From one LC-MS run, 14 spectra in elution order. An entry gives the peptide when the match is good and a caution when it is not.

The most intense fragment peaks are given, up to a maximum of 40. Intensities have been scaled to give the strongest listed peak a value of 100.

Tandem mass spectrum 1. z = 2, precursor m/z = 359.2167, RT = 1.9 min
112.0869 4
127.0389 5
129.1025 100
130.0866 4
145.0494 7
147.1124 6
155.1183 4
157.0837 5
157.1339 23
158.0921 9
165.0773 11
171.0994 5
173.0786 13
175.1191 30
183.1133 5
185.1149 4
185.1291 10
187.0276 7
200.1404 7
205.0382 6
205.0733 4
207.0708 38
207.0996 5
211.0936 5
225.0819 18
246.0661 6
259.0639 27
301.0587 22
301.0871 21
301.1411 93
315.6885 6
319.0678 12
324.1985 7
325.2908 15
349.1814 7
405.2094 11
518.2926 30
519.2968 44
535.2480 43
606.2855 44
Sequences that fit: {"KAINGSK": 0.55}
Identified fragments: y1-H2O = 129.1025, y5 = 518.2926, y4 = 405.2094, b2 = 200.1404, y1 = 147.1124, b2-NH3 = 183.1133, y1-NH3 = 130.0866

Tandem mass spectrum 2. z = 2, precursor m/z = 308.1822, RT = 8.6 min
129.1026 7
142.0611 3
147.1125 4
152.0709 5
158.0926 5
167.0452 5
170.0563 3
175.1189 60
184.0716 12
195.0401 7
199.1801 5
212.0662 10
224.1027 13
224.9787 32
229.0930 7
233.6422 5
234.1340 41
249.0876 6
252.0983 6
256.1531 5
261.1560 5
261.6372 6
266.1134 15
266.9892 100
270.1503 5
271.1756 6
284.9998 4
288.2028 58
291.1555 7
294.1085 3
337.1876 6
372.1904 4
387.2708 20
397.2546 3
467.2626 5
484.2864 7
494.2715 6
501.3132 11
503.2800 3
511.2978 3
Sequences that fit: {"GGGVGLR": 0.20, "GGGGVLR": 0.20}
These differ by one swap of neighbours.
Identified fragments (top candidate): y1 = 175.1189, y2 = 288.2028, y5 = 501.3132, y5-NH3 = 484.2864, y2-NH3 = 271.1756, y1-NH3 = 158.0926

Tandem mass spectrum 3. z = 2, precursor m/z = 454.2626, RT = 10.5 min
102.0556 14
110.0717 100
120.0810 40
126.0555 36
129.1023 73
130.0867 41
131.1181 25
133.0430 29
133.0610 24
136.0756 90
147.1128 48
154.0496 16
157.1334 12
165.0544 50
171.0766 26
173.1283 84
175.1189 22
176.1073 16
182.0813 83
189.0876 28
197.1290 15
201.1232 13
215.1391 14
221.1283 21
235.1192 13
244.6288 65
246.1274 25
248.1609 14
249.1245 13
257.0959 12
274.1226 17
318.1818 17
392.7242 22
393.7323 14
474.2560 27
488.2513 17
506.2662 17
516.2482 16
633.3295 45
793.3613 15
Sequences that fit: unassigned

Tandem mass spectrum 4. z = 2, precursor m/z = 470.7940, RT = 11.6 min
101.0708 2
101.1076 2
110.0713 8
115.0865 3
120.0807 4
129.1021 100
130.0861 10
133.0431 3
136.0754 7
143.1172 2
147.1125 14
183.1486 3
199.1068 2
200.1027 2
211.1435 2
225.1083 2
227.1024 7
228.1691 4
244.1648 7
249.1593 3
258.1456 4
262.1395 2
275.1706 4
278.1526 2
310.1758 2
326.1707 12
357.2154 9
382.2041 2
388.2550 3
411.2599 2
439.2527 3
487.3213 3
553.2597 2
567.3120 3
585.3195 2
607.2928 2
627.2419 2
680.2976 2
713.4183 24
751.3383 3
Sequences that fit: {"VKPEVIQK": 0.90}
Calculated monoisotopic mass: 939.5753 Da | Bond coverage: 5 of 7 | Source protein: Neutrophil gelatinase-associated lipocalin isoform X1 (ptgdsa, A0A1S3KR13) | Order not fixed by the main ion series: V1-K2, P3-E4
Identified fragments: y1-H2O = 129.1021, y6 = 713.4183, y1 = 147.1125, int(PEV) = 326.1707, y1-NH3 = 130.0861, y6++ = 357.2154, y4++ = 244.1648, b2 = 228.1691, y2-NH3 = 258.1456, y2 = 275.1706, y3 = 388.2550, int(PEVIQ) = 567.3120, int(PEVI) = 439.2527, y4 = 487.3213, immonium K = 101.1076, immonium Q = 101.0708, b2-NH3 = 211.1435

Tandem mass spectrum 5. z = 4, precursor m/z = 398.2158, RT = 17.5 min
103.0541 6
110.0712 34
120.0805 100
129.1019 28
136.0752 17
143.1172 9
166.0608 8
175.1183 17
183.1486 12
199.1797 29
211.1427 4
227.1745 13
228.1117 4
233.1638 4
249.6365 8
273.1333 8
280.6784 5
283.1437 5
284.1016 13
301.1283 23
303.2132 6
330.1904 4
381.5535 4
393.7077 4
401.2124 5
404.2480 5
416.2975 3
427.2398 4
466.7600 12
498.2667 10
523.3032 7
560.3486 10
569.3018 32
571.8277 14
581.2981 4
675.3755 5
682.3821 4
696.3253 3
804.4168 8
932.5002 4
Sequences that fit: {"FYHPLKEDGSLKR": 0.99}
Calculated monoisotopic mass: 1588.8362 Da | Bond coverage: 10 of 12 | Source protein: LOW QUALITY PROTEIN: complement C3 (LOC106586139, A0A1S3PMF1) | Order not fixed by the main ion series: F1-Y2, G9-S10
Identified fragments: immonium F = 120.0805, immonium H = 110.0712, int(YH) = 301.1283, y1 = 175.1183, immonium Y = 136.0752, y10++ = 571.8277, y8++ = 466.7600, int(PL-CO) = 183.1486, y5 = 560.3486, int(YH-CO) = 273.1333, y7 = 804.4168, y9++ = 523.3032, y2 = 303.2132, y6 = 675.3755, y5++ = 280.6784, a2 = 283.1437, y11+++ = 427.2398, p-H2O++++ = 393.7077, y10+++ = 381.5535, int(PL) = 211.1427, y3 = 416.2975
Further peaks fit a co-eluting peptide: IIAPPER/2 at m/z 398.24, with b2 = 227.1745, y3 = 401.2124, y4 = 498.2667, y5 = 569.3018, y6 = 682.3821

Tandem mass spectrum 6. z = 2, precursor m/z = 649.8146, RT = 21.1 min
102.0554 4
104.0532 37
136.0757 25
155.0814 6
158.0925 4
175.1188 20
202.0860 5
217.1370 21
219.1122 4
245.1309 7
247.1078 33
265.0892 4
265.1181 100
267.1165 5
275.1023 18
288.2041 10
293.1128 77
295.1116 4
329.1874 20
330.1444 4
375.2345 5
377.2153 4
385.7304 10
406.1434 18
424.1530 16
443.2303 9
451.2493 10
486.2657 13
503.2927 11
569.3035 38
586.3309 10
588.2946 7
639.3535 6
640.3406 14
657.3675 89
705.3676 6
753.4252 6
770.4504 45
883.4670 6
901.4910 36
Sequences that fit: no peptide assigned

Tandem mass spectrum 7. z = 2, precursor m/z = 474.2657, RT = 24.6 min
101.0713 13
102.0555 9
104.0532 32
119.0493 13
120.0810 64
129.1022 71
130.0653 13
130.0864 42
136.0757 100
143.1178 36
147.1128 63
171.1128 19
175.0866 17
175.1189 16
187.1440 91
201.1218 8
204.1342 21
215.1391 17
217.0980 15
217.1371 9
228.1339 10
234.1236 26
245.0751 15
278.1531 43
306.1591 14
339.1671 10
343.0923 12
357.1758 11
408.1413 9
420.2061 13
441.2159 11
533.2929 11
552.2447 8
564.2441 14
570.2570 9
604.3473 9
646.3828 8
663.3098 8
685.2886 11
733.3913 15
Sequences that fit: {"VAMIITDGK": 0.90}
Calculated monoisotopic mass: 946.5158 Da | Bond coverage: 6 of 8 | Order not fixed by the main ion series: V1-A2, T6-D7
Identified fragments: y1-H2O = 129.1022, y1 = 147.1128, y1-NH3 = 130.0864, a2 = 143.1178, immonium M = 104.0532, y2 = 204.1342, b2 = 171.1128, y4 = 420.2061, y5 = 533.2929, y6 = 646.3828

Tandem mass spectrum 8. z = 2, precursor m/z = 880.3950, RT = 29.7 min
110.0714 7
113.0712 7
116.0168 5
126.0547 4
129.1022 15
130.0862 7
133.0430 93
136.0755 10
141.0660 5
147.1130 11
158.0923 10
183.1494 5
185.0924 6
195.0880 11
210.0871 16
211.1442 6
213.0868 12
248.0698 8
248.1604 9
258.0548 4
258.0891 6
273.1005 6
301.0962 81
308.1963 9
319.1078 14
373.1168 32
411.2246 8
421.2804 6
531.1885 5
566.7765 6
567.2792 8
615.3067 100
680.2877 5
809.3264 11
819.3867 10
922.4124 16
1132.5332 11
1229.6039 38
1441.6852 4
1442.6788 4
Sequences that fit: no confident match

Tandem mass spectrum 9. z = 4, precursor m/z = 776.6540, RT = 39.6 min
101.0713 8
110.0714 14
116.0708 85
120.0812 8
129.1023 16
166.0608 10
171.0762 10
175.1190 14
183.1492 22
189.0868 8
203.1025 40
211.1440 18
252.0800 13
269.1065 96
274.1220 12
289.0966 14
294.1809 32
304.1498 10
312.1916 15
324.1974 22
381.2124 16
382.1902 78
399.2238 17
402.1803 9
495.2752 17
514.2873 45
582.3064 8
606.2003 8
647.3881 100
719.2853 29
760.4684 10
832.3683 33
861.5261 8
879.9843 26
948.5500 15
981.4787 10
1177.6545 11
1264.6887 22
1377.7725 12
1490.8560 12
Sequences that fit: unknown

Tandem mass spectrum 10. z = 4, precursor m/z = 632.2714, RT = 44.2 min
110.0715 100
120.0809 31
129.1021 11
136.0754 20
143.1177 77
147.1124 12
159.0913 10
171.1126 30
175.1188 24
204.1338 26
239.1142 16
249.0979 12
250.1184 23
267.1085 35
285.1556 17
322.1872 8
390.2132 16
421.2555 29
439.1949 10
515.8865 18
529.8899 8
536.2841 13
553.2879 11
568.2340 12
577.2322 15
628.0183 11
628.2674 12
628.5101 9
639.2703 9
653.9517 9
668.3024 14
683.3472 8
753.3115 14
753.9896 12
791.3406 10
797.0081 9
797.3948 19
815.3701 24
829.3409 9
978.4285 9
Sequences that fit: unidentified

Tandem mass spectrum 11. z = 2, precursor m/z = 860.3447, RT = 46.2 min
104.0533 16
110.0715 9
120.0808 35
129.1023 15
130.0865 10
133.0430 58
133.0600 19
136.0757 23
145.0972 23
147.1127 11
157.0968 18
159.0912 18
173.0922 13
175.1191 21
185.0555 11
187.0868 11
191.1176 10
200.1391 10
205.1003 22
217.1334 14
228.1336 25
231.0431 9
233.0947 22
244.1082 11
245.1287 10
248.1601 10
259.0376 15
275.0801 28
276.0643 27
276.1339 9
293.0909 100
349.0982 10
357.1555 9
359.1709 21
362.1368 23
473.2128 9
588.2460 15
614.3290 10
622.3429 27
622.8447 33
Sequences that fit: none found

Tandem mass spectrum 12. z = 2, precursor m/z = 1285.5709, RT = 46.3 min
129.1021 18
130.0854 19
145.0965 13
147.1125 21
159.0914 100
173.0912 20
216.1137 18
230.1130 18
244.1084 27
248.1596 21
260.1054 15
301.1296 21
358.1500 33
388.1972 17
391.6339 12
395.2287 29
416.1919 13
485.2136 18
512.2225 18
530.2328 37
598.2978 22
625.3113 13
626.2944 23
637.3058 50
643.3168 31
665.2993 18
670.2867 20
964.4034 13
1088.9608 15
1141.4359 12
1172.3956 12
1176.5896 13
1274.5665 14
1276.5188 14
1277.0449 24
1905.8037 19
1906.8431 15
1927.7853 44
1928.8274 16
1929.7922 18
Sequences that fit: none found

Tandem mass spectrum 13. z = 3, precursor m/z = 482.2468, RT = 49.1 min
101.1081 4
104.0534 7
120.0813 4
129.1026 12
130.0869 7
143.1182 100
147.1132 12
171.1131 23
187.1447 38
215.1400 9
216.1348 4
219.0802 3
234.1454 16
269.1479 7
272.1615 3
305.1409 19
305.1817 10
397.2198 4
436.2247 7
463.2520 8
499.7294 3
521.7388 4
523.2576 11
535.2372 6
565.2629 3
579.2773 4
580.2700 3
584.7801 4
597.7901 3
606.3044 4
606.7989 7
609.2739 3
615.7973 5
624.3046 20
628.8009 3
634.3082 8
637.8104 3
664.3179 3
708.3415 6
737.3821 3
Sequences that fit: unassigned

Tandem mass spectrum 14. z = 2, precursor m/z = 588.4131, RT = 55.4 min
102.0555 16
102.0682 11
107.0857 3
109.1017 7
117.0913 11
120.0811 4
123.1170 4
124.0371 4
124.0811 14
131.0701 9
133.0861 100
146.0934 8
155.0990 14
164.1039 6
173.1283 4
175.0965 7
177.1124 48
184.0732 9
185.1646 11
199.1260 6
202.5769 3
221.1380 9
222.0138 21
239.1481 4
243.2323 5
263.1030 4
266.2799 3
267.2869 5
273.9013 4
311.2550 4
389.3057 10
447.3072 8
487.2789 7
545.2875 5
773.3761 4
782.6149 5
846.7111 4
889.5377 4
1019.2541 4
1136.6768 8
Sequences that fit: not identified

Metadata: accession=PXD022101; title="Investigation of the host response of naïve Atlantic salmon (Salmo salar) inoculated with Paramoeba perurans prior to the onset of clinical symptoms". The sample derives from Salmo salar. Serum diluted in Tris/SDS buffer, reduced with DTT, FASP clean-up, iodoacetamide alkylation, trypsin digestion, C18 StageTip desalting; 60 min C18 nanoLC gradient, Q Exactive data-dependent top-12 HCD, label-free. Conditions of this sample: material: blood serum. Digestion enzyme: trypsin. Fragmentation: HCD; instrument: Q Exactive.